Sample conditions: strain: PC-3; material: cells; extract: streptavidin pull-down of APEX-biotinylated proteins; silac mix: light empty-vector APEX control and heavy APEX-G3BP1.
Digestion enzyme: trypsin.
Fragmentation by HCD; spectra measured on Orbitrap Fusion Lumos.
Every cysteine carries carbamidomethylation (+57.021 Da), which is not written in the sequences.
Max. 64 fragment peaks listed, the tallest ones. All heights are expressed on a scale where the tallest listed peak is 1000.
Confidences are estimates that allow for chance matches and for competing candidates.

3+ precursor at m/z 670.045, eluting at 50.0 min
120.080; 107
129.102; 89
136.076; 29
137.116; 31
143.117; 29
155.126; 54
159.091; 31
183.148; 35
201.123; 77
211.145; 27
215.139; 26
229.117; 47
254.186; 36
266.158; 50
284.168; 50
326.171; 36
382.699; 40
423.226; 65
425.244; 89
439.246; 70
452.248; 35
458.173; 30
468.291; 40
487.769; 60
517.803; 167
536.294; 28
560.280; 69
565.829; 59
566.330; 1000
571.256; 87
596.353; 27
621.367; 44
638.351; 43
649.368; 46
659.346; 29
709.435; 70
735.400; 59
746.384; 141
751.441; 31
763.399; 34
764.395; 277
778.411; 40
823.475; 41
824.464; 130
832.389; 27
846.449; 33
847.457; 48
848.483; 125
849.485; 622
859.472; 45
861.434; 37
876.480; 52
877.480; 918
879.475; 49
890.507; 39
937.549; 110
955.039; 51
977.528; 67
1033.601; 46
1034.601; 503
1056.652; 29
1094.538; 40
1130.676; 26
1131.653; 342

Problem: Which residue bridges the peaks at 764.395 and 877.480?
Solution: Observed 113.085, residue mass 113.084, matched to leucine or isoleucine (L/I).

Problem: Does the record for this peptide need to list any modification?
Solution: Yes. Modification(s): a heavy SILAC label on R4 and a heavy SILAC label on K19.

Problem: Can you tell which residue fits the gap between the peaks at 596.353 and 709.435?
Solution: The spacing comes out at 113.082. That corresponds to leucine or isoleucine (L/I), residue mass 113.084.

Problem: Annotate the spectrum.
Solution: 566.330 [y10++]; 877.480 [b9]; 849.485 [a9]; 1034.601 [y9]; 1131.653 [y10]; 764.395 [b8]; 517.803 [y9++]; 746.384 [b8-H2O]; 824.464 [y7]; 937.549 [y8]; 201.123 [a2]; 439.246 [b9++]; 709.435 [y6]; 423.226 [PPLD internal]; 487.769 [b10++]; 155.126 [y1]; 955.039 [y18++]; 284.168 [y2]; 266.158 [y2-H2O]; 229.117 [b2]; 859.472 [b9-H2O]; 638.351 [PLDLQA internal]; 382.699 [b8++]; 468.291 [y4]; 890.507 [y17++]; 326.171 [PLD internal]; 452.248 [b4]; 183.148 [LP-CO internal]; 137.116 [y1-H2O]; 659.346 [b7-H2O]; 536.294 [b11++]; 596.353 [y5]; 211.145 [LP internal]

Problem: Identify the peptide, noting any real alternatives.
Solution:
1. VEGR[Label:13C(6)15N(4)]PGASLPPLDLQALEK[Label:13C(6)15N(2)] | confident

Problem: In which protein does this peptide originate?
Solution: Pyruvate carboxylase, mitochondrial (PC, P11498), residues 974 to 992.

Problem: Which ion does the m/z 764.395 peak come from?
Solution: The signal at m/z 764.395 is annotated b8: the first 8 residues (VEGRPGAS), charge 1+.